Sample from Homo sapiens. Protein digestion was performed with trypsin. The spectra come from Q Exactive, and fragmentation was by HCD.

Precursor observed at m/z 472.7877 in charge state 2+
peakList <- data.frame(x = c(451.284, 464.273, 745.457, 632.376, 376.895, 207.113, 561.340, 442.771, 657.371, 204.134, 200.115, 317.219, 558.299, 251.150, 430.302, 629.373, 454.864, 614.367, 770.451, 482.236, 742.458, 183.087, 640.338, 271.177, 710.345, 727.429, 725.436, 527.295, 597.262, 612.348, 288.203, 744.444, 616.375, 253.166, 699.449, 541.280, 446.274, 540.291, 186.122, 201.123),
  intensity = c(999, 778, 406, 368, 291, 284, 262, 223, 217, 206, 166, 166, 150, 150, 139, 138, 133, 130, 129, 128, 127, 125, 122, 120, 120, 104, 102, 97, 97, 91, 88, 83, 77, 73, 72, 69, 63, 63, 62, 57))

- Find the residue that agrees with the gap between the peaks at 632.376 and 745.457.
  That is a gap of 113.081, so it matches leucine or isoleucine (L/I) (residue mass 113.084).

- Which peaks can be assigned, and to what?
  - y2 +LR, 288.20
- y5 +SSV, 561.34
- y6 +A, 632.38
- y7 +L, 745.46
- b1 +[+43.0058]-R, 200.12
- b5, 558.30
- b6 +V, 657.37
- b7 +L, 770.45
- y2-NH3, 271.18
- y6-H2O, 614.37
- b5-H2O, 540.29
- b5-NH3, 541.28
- b6-NH3, 640.34
- a6, 629.37
- a7, 742.46
- parent-NH3^2, 464.27

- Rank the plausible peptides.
  [+43.0058]-RLASSVLR
Assignment confidence: very likely
Next best: none found

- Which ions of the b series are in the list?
  b1, b5, b6 and b7.

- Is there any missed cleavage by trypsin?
  1 (after R1).

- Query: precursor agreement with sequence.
  A theoretical m/z of 472.7854 puts the error at +4.8 ppm.

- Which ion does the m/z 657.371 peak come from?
  m/z 657.371 is b6: the first 6 residues (RLASSV), charge 1+.